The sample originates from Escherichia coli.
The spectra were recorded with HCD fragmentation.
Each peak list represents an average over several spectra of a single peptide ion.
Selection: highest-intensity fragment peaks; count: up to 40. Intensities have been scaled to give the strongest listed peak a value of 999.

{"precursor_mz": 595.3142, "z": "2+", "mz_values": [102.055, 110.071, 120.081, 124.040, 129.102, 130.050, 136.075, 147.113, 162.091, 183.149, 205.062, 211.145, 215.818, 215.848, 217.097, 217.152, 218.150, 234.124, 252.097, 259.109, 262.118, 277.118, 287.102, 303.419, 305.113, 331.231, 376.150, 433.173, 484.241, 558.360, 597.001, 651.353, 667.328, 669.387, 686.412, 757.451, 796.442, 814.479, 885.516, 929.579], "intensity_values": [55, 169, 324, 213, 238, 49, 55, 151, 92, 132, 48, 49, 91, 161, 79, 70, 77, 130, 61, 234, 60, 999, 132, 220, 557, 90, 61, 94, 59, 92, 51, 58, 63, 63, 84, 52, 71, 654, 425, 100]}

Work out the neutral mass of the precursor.
1188.614 Da, where the mass equals 2 times (m/z − 1.00728).

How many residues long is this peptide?
11 residues long.

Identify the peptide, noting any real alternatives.
1. (+42.01)-DFAGAQNLLAK (secure)

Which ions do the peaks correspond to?
147.113  y1
218.150  y2
331.231  y3
558.360  y5
757.451  y7
814.479  y8
885.516  y9
305.113  b2
376.150  b3
433.173  b4
129.102  y1-H2O
669.387  y6-NH3
287.102  b2-H2O
130.050  a1
277.118  a2
120.081  imm. F

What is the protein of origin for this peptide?
Penicillin-binding protein activator LpoA (lpoA, P45464), residues 114 to 124.

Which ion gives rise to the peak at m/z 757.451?
m/z 757.451 = y7; the last 7 residues (AQNLLAK), charge 1+.

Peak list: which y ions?
y1, y2, y3, y5, y7, y8 and y9.

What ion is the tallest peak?
Identity of m/z 277.118: a2 - the first 2 residues (DF), charge 1+, minus CO.